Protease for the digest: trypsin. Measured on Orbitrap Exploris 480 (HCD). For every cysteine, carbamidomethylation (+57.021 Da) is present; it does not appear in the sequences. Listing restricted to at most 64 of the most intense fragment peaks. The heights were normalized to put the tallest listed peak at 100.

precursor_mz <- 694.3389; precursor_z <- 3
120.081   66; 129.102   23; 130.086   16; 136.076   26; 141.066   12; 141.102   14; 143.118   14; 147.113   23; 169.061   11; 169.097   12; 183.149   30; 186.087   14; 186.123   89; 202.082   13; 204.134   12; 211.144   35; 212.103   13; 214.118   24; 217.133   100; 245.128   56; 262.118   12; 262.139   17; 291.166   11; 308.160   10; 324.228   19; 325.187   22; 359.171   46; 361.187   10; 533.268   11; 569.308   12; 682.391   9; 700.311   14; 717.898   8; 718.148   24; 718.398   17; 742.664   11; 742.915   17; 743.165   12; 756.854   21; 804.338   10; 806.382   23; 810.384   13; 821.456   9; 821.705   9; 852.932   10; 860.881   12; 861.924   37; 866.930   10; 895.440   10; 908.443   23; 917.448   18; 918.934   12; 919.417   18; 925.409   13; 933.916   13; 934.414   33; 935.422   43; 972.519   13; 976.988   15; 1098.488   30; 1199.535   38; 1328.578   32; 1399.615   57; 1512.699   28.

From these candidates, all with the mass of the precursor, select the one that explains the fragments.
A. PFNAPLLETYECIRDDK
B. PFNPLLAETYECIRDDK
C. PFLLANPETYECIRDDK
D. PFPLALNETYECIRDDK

Answer: B

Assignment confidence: firm
Ion assignments: {"120.08": "imm F", "129.10": "y1-H2O", "130.09": "y1-NH3", "136.08": "imm Y", "147.11": "y1", "183.15": "int PL-CO", "211.14": "int PL", "212.10": "int NP", "217.13": "a2", "245.13": "b2", "262.12": "int FN", "262.14": "y2", "324.23": "int PLL", "325.19": "int NPL", "359.17": "b3", "533.27": "y4", "569.31": "b5", "682.39": "b6", "700.31": "y11(2+)", "756.85": "y12(2+)", "806.38": "y6", "852.93": "b14(2+)", "861.92": "y14(2+)", "935.42": "y7", "1098.49": "y8", "1199.54": "y9", "1328.58": "y10", "1399.62": "y11", "1512.70": "y12"}